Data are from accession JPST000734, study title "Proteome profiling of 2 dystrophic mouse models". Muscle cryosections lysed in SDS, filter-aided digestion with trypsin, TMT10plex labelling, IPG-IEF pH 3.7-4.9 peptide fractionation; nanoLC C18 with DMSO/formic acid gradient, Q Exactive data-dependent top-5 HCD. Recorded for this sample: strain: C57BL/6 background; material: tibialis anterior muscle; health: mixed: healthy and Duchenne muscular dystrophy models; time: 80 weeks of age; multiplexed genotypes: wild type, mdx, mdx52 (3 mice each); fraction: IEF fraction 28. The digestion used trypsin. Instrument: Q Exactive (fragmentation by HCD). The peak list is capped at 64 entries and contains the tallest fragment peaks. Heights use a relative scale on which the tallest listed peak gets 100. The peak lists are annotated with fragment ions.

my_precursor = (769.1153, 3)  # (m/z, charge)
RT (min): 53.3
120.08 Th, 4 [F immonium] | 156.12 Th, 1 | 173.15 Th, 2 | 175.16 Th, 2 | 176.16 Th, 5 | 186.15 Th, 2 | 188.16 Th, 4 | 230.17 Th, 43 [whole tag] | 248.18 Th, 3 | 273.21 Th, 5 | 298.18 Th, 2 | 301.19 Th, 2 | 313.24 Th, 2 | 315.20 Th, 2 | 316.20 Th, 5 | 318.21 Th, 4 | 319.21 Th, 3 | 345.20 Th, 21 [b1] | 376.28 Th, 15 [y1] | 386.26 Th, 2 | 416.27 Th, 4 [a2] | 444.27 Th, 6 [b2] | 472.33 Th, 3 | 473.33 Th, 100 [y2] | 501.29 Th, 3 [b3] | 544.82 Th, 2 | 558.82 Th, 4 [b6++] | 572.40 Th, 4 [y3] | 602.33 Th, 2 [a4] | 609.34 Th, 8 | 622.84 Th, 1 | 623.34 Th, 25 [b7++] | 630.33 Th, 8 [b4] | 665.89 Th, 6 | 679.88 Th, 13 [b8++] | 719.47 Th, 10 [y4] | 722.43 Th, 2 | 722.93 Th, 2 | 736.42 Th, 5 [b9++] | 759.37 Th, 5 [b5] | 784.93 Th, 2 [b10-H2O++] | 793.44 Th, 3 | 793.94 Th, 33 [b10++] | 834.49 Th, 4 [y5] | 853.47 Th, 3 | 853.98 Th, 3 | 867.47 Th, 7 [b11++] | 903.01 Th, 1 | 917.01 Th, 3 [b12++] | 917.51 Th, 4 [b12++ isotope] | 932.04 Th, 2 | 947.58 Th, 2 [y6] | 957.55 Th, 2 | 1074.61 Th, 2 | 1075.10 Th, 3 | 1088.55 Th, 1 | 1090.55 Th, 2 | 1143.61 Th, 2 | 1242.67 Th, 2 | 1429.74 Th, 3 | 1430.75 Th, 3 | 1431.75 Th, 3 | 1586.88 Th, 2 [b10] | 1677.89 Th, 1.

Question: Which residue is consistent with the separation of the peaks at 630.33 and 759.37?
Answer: The difference is 129.04, which corresponds to glutamate (E), residue mass 129.04.

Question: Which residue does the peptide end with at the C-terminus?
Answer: K, lysine.

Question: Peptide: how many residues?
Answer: Residue count: 14.

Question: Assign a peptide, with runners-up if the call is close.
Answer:
1) (tmt)-DVGEEK(tmt)ELLDFVPK(tmt), firm, 99%

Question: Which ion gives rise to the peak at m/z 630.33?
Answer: The annotation at m/z 630.33 is b4, which stands for the first 4 residues (DVGE), charge 1+.

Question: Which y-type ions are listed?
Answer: y1, y2, y3, y4, y5 and y6.

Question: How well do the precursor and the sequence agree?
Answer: Since the calculated m/z is 769.1135, the error works out to +2.4 ppm.